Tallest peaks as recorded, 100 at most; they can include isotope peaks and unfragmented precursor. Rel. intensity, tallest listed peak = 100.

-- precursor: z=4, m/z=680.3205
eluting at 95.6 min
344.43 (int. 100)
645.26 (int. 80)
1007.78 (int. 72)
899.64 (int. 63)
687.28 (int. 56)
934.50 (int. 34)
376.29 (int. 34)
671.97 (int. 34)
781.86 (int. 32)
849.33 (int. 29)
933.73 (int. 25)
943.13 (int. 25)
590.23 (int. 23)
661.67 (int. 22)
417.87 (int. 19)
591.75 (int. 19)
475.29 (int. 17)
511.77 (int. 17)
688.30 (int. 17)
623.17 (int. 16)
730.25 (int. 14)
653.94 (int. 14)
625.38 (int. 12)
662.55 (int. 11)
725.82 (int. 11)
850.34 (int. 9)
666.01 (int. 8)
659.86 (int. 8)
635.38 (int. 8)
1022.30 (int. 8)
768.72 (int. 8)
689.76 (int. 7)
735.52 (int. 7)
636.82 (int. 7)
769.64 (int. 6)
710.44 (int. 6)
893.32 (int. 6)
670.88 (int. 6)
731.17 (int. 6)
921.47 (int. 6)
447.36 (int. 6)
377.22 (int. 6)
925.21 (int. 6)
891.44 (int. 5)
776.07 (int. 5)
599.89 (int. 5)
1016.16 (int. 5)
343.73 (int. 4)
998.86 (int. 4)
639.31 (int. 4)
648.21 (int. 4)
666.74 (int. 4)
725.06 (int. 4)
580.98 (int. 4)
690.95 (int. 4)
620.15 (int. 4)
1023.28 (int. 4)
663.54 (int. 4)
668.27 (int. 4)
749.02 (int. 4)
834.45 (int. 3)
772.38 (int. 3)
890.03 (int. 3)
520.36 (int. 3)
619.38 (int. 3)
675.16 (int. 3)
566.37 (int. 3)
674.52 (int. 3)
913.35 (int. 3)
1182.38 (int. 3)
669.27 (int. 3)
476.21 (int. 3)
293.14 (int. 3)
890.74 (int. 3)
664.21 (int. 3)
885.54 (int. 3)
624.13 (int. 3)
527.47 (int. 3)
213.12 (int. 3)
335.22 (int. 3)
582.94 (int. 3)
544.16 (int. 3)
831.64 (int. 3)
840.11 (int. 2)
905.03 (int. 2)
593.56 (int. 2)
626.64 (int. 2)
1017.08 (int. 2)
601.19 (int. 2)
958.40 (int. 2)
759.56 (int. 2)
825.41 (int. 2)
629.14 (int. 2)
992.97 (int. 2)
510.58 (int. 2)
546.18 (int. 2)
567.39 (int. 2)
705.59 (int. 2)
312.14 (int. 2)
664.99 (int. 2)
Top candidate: [TMT6plex]-DQAGEYEC[Carbamidomethyl]SAENDVSFPDVK[TMT6plex], almost certain
Molecular formula: C110[13C]8H178N26[15N]2O43S
Intensity explained: 52%
Backbone bonds with an ion: 15 of 19
Protein's organism: Mus musculus
Ions assigned: y(1) at 376.29; y(2) at 475.29; y(3) at 590.23; y(4) at 687.28; y(4) 2+ at 344.43; y(5) at 834.45; y(5) 2+ at 417.87; y(6) at 921.47; y(9) 2+ at 625.38; y(10) 2+ at 689.76; y(11) 2+ at 725.82; y(13) 2+ at 849.33; y(14) 2+ at 913.35; b(3) at 544.16; b(4) at 601.19; b(5) at 730.25; b(6) at 893.32; b(7) at 1022.30; b(7) 2+ at 511.77; b(8) at 1182.38; b(8) 2+ at 591.75; b(9) 2+ at 635.38; b(14) 2+ at 899.64; b(15) 2+ at 943.13; b(10)-H2O 2+ at 661.67; b(15)-H2O 2+ at 933.73; y(1) isotope at 377.22; y(2) isotope at 476.21; y(4) isotope at 688.30; b(5) isotope at 731.17; b(7) isotope at 1023.28

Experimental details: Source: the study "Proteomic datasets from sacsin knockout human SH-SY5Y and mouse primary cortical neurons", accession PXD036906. The sample originates from Mus musculus. Proteins were subjected to digestion with trypsin. Fragment ions were generated by CID. Fragment tolerance: 0.5 m/z.